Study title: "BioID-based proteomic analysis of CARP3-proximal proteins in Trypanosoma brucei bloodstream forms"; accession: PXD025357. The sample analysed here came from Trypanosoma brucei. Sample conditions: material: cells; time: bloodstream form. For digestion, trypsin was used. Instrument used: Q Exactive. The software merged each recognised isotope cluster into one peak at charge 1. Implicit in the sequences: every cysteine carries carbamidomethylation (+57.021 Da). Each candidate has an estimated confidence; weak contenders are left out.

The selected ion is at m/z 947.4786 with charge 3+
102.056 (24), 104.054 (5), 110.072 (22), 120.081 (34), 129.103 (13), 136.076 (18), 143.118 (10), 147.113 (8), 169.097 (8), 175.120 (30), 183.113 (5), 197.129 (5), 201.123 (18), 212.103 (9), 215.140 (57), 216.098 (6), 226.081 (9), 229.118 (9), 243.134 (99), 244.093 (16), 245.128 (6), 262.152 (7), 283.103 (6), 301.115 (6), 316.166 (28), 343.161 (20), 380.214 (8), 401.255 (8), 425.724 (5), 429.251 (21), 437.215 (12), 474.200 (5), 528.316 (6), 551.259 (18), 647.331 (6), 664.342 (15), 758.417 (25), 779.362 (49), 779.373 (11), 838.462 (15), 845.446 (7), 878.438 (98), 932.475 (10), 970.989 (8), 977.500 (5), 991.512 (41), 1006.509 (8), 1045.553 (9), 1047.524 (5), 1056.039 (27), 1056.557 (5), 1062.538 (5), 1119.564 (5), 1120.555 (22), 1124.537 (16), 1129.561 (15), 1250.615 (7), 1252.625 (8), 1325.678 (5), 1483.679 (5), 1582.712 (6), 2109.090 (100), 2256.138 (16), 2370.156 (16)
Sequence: IEVENFPAFIVVDDKGNDFFQQLR
Certainty: 90%
Modified residues: none | Chemical formula: C131H194N32O39 | Mass error: -1.5 ppm | Matched intensity: 62% | Bond coverage: 11 of 23 | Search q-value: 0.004 | Source protein: fumarate hydratase (Tb11.02.2700, Q385R3) | Residues: 532-555 | Species: Trypanosoma brucei | Precursor neutral mass: 2839.414 Da
Fragment assignments: 175.12 y1, 838.46 y6, 1124.54 y9, 1252.63 y10, 970.99 y16++, 1006.51 y17++, 2109.09 y18, 2256.14 y19, 2370.16 y20, 243.13 b2, 1047.52 b9, 1119.56 y19-H2O++, 878.44 b16-H2O++, 215.14 a2, 169.10 int PA, 201.12 int EV-CO, 216.10 int EN-CO, 226.08 int EN-H2O, 229.12 int EV, 244.09 int EN, 245.13 int FP, 316.17 int FPA, 343.16 int VEN, 429.25 int PAFI, 528.32 int PAFIV, 551.26 int FFQQ, 102.06 imm. E, 120.08 imm. F